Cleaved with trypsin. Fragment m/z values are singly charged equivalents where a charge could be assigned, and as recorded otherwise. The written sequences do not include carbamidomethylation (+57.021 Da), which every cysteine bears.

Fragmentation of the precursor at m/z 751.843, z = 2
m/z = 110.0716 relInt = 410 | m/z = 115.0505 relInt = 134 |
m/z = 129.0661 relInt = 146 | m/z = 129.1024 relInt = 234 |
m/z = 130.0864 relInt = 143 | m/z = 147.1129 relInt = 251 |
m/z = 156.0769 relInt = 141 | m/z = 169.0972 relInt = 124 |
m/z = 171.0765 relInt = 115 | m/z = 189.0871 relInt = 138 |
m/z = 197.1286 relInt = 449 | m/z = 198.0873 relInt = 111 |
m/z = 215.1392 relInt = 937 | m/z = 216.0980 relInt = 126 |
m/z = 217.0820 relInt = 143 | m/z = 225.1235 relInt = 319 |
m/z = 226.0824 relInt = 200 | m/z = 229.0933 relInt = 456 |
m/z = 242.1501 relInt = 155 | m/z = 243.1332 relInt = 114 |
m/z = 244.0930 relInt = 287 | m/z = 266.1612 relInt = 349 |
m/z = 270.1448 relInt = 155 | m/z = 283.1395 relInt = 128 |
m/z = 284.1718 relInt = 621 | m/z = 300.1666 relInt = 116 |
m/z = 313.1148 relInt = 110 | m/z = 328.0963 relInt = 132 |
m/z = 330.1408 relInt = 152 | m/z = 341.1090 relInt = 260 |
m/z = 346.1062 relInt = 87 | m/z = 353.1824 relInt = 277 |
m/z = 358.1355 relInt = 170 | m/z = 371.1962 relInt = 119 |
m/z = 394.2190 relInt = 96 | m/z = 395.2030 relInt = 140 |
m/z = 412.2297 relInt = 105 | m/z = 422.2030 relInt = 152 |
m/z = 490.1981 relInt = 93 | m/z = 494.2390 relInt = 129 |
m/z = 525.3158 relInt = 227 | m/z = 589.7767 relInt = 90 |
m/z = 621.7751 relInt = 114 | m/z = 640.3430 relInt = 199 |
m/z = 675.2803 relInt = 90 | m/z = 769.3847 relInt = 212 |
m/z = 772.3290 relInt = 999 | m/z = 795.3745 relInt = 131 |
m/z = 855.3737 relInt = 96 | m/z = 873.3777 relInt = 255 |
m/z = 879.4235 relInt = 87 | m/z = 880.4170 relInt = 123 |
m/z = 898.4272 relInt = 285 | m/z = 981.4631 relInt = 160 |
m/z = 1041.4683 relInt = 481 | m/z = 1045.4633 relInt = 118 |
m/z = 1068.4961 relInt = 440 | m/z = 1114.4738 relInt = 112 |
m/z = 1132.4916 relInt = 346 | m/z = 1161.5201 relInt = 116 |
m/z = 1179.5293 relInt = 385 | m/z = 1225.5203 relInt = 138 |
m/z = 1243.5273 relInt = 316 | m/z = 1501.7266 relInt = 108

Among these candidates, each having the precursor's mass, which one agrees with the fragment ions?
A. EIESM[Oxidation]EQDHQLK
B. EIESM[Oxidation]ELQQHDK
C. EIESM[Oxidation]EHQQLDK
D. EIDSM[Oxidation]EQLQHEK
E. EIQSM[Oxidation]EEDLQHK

Answer: E

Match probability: 99%
Annotated peaks: 110.0716 [imm H] | 129.1024 [y1-H2O] | 130.0864 [y1-NH3] | 147.1129 [y1] | 215.1392 [a2] | 225.1235 [b2-H2O] | 243.1332 [b2] | 266.1612 [y2-H2O] | 284.1718 [y2] | 353.1824 [b3-H2O] | 371.1962 [b3] | 394.2190 [y3-H2O] | 395.2030 [y3-NH3] | 412.2297 [y3] | 494.2390 [int. DLQH] | 525.3158 [y4] | 621.7751 [y10-H2O²⁺] | 640.3430 [y5] | 769.3847 [y6] | 880.4170 [y7-H2O] | 898.4272 [y7] | 981.4631 [y8-CH4SO] | 1045.4633 [y8] | 1068.4961 [y9-CH4SO] | 1114.4738 [y9-H2O] | 1132.4916 [y9] | 1243.5273 [y10-NH3]